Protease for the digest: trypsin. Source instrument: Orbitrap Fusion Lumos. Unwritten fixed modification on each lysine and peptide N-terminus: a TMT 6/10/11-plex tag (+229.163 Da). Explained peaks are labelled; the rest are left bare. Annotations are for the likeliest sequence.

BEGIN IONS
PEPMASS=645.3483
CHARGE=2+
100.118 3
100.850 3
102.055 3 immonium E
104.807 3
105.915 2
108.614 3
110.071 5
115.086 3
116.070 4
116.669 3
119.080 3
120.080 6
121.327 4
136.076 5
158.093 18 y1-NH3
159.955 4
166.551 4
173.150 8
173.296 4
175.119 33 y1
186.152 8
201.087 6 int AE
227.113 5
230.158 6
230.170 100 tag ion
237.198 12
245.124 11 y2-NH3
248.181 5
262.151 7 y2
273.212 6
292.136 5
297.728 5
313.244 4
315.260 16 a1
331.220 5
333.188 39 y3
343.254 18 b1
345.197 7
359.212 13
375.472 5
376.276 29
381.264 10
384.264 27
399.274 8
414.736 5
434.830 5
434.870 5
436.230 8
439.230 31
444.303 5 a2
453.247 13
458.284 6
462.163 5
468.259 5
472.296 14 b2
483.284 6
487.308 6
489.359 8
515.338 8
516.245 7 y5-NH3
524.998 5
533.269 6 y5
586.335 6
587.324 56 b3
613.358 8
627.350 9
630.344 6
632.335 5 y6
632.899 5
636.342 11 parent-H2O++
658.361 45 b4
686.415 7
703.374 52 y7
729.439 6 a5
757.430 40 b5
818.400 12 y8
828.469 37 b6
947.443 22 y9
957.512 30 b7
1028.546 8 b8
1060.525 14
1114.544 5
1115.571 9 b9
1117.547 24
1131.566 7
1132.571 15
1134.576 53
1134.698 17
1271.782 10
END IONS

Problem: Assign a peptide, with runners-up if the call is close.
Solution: LEDAVAEASR - secure

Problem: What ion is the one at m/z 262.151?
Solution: Ion: y2. m/z: 262.151. Corresponds to the last 2 residues (SR), charge 1+.

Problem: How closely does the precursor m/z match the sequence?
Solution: The mass error is -0.4 ppm, as the calculated m/z is 645.3486.